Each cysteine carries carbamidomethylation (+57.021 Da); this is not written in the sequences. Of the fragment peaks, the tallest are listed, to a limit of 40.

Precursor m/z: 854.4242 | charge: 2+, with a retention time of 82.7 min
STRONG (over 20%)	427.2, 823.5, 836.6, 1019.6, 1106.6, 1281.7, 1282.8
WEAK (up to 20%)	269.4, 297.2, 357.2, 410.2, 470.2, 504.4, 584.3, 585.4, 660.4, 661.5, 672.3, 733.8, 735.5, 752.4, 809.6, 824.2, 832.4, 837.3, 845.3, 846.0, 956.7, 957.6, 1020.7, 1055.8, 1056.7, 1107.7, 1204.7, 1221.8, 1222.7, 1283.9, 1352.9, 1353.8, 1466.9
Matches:
- QMNLDSPVYGVLTDR | 90%
Molecular formula: C73H118N20O25S | Monoisotopic mass: 1706.8298 Da | Error: +2.4 ppm | Share of listed intensity explained: 32% | Backbone bonds with an ion: 6 of 14 | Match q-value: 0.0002 | Protein: 4-oxalocrotonate decarboxylase (MXAN_0925, Q1DDT7) | Residues: 72-86 | Species: Myxococcus xanthus | Neutral mass: 1706.834 Da | Order not shown by the fragments: Q1-L4, P7-V8, G10-V11, L12-R15
Annotated peaks: 357.2 [b3-NH3], 470.2 [b4-NH3], 504.4 [y4], 584.3 [b5-H2O], 660.4 [y6], 672.3 [b6-NH3], 823.5 [y7], 845.3 [p-H2O^2], 1019.6 [y9], 1020.7 [y9 M+1], 1106.6 [y10], 1107.7 [y10 M+1], 1221.8 [y11], 1222.7 [y11 M+1]

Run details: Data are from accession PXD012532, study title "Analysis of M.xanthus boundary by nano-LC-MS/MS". organism=Myxococcus xanthus DK 1622. Proteomics of Myxococcus xanthus colony boundaries formed between wild-type DK1622 and the incompatible immunity mutant ΔMXAN_0049 on agar plates. Cells from the boundary zone are compared with cells from non-boundary interaction zones (DK1622 against DK1622 and ΔMXAN_0049 against ΔMXAN_0049), with three biological replicates each. The sample: strain: DK1622; material: colony cells from interaction zone; medium: CTT agar (1.5%); pairing: wild type with wild type (non-boundary); genotype: wild type. Cleaved with trypsin. Data were collected with CID fragmentation on LTQ Orbitrap Velos. Fragment m/z values are accurate only to about 0.5.